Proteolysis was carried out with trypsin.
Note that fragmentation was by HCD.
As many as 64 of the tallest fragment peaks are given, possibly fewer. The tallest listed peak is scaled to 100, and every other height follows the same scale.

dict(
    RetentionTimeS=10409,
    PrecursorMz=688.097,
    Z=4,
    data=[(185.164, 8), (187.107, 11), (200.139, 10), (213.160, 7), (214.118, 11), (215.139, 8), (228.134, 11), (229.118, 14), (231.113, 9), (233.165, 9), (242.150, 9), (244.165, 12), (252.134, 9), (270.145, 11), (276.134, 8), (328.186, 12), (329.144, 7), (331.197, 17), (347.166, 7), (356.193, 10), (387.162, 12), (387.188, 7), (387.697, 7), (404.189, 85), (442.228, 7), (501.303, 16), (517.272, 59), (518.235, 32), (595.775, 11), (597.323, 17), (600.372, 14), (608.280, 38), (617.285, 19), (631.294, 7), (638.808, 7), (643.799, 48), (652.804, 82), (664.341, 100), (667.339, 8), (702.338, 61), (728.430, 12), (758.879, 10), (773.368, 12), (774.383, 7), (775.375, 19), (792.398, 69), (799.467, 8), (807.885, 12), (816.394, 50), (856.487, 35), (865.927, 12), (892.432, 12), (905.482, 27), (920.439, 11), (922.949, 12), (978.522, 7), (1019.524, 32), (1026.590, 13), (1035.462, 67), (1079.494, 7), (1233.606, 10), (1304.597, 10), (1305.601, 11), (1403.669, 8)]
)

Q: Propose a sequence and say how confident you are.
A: IEHHQQFDPTAVLDVNLQFLGGDR, 99%

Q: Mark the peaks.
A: internal VL-CO at 185.164, internal NL-CO at 200.139, internal VL at 213.160, internal VN at 214.118, a2 at 215.139, internal NL at 228.134, internal LD at 229.118, internal LQ at 242.150, internal PTA-H2O at 252.134, internal PTA at 270.145, internal QF at 276.134, internal VLD at 328.186, internal DVN at 329.144, y3 at 347.166, internal NLQ at 356.193, y4-NH3 at 387.162, b6++ at 387.188, y7-H2O++ at 387.697, y4 at 404.189, internal LDVN at 442.228, y5 at 517.272, b8++ at 518.235, internal PTAVLD at 597.323, b10-H2O++ at 608.280, b10++ at 617.285, b11-H2O++ at 643.799, b11++ at 652.804, y6 at 664.341, b12++ at 702.338, b13++ at 758.879, b6 at 773.368, y7-H2O at 774.383, y7-NH3 at 775.375, y7 at 792.398, b14-NH3++ at 807.885, b14++ at 816.394, b15++ at 865.927, y8 at 905.482, b7 at 920.439, b16++ at 922.949, y9 at 1019.524, b8 at 1035.462, b11 at 1304.597, b11 isotope at 1305.601, b12 at 1403.669

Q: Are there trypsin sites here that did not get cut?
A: No site was missed.

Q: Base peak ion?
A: m/z 664.341 is assigned as y6, that is, the last 6 residues (FLGGDR), charge 1+.

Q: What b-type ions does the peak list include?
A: b6, b7, b8, b10, b11, b12, b13, b14, b15 and b16.